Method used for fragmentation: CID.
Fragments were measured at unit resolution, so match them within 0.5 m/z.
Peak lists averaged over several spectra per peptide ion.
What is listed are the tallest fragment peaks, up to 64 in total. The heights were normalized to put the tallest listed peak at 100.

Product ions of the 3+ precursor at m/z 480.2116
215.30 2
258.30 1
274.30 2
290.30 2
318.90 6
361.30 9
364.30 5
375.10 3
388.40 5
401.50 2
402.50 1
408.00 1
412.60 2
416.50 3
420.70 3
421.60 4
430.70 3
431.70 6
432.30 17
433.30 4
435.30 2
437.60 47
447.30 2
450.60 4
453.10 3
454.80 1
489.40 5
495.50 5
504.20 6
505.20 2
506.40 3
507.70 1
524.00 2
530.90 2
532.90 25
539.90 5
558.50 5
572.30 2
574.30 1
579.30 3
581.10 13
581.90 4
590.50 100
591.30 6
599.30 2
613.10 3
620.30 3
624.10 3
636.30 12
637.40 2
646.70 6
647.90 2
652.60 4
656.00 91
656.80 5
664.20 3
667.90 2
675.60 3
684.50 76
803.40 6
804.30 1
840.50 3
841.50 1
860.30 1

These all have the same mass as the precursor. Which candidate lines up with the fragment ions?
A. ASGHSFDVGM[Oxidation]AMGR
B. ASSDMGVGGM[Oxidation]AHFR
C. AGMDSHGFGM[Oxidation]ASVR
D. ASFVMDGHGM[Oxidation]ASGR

C fits best. Match counts for b and y ions: 3 for A, 4 for B, 22 for C and 2 for D.

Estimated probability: 99%
Interpreted peaks: y3 (361.30), b4 (375.10), y8++ (420.70), b9++ (430.70), y4 (432.30), y4 13C (433.30), y12+++ (437.60), y9++ (489.40), b10++ (504.20), y10++ (532.90), b11++ (539.90), y5 (579.30), b6-H2O or y11-H2O++ (581.10), y11++ (590.50), b6 (599.30), y6 (636.30), y6 13C (637.40), y12++ (656.00), y13++ (684.50), b8 (803.40), b8 13C (804.30), y8 (840.50), y8 13C (841.50)